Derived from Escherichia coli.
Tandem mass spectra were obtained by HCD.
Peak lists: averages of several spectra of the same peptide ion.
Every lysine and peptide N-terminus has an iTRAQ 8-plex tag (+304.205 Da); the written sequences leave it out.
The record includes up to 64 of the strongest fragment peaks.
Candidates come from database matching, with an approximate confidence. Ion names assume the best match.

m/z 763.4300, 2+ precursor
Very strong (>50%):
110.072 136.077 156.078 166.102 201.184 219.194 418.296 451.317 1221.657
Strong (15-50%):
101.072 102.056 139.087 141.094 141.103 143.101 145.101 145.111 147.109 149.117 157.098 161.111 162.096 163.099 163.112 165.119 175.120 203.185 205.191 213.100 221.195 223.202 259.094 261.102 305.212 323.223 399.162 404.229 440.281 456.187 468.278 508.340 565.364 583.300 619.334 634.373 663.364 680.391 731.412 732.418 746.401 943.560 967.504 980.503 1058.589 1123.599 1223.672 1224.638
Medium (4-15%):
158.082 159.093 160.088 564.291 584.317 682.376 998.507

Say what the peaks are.
ion	m/z
y1 +R	175.120
y4 +TAG	404.229
y7 +LVD	731.412
y9 +VL	943.560
y10 +D	1058.589
b1 +Y	468.278
b2 +D	583.300
b3 +V	682.376
a1	440.281
imm Y	136.077
whole tag	305.212

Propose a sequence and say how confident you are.
#1 YDVLLVDTAGR [0.99]